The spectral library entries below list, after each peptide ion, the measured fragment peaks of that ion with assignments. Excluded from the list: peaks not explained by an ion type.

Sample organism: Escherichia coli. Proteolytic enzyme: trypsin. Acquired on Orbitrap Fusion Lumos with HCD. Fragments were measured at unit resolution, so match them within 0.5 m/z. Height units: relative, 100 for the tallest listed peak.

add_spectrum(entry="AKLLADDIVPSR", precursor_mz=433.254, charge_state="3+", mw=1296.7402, peak_mz=[157.2, 175.2, 180.3, 183.2, 200.3, 244.2, 262.2, 295.2, 313.3, 341.2, 359.2, 360.2, 426.3, 458.2, 459.2, 497.3, 571.3, 727.4, 728.4], intensity=[11, 48, 14, 11, 13, 7, 14, 9, 8, 17, 100, 19, 9, 33, 9, 7, 17, 21, 10], ion=["y1-H2O or b3^2", "y1", "y3^2", "b2-NH3", "b2", "y2-H2O", "y2", "b3-H2O", "b3", "y3-H2O", "y3", "y3 isotope", "b4", "y4", "y4 isotope", "b5", "y5", "b7", "b7 isotope"])
Assignment confidence: near certain

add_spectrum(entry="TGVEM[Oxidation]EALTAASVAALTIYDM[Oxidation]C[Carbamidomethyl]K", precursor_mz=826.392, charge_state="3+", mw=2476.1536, peak_mz=[129.2, 136.2, 159.2, 258.2, 307.2, 454.3, 569.3, 580.5, 589.5, 663.3, 732.3, 733.3, 734.4, 845.4, 846.4, 847.5, 946.4, 947.5, 948.4, 1001.4, 1019.5, 1059.5], intensity=[56, 100, 33, 36, 33, 61, 60, 83, 52, 32, 88, 37, 52, 53, 30, 60, 57, 33, 52, 31, 34, 33], ion=["y1-H2O", "immonium Y", "b2", "b3", "y2", "y3", "y4", "b12-H2O^2", "b12^2", "b6", "y5", "y5 isotope", "b7", "y6", "y6 isotope", "b8", "y7", "y7 isotope", "b9", "b10-H2O", "b10", "y8"])
Assignment confidence: near certain

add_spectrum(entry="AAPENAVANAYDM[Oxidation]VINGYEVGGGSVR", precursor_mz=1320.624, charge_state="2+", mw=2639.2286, peak_mz=[136.1, 175.2, 257.1, 341.1, 369.2, 466.2, 467.2, 475.2, 483.2, 484.1, 532.3, 533.3, 537.2, 538.2, 554.2, 631.3, 632.3, 636.3, 653.3, 760.3, 923.4, 980.4, 981.4, 1094.5, 1095.5, 1207.6, 1208.6, 1306.6], intensity=[28, 52, 18, 100, 20, 59, 18, 22, 63, 23, 91, 20, 57, 19, 41, 59, 17, 20, 16, 36, 17, 58, 23, 61, 31, 54, 25, 22], ion=["immonium Y", "y1", "y2-NH3", "a4", "b4", "b5-NH3", "b5-NH3 isotope", "y5", "b5", "b5 isotope", "y6", "y6 isotope", "b6-NH3", "b6-NH3 isotope", "b6", "y7", "y7 isotope", "b7-NH3", "b7", "y8", "y9", "y10", "y10 isotope", "y11", "y11 isotope", "y12", "y12 isotope", "y13"])
Assignment confidence: near certain

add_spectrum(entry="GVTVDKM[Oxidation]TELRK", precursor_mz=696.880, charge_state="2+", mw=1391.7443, peak_mz=[129.1, 157.1, 230.2, 240.2, 258.2, 339.3, 416.3, 461.5, 545.4, 568.4, 619.0, 623.9, 646.4, 729.4, 730.4, 793.4, 794.4, 921.5, 1036.4, 1037.5, 1135.6, 1236.6], intensity=[100, 34, 16, 56, 73, 20, 35, 27, 15, 21, 36, 13, 29, 54, 20, 26, 10, 20, 35, 18, 10, 10], ion=["a2", "b2", "a3", "b3-H2O", "b3", "b4-H2O", "y3", "y7^2", "y4", "y9^2", "y10^2", "b11^2", "y5", "b7-H2O", "b7-H2O isotope", "y6", "y6 isotope", "y7", "y8", "y8 isotope", "y9", "y10"])
Assignment confidence: near certain